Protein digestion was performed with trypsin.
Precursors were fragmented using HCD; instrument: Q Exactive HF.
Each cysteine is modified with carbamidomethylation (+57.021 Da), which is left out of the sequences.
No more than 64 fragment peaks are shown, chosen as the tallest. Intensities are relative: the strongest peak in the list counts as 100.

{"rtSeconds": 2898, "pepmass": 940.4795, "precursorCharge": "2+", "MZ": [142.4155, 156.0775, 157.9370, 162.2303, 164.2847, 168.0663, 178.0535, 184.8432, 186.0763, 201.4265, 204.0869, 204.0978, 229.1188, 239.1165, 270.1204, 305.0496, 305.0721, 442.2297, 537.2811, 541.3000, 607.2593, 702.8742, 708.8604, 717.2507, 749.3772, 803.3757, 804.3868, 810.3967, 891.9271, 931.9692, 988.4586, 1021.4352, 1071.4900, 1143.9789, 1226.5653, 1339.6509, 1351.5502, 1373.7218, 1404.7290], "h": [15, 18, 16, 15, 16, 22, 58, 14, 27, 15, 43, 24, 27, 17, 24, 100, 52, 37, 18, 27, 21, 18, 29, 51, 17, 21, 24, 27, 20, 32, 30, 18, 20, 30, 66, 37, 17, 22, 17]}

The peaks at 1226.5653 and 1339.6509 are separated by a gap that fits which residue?
The gap comes to 113.0856. The residue that fits is leucine or isoleucine (L/I), residue mass 113.0841.

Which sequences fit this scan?
- VEVNVIHTANPVEHANH 99%

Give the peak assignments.
y11 (1226.5653), y12 (1339.6509), b4 (442.2297), precursor-NH3 2+ (931.9692), y9 (988.4586), b2 (229.1188), b5 (541.3000), y2 (270.1204), y5 (607.2593), y7 (803.3757), y10-H2O (1071.4900), y1 (156.0775)

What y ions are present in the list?
y1, y2, y5, y7, y9, y11 and y12.

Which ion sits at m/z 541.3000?
Identity of m/z 541.3000: b5 - the first 5 residues (VEVNV), charge 1+.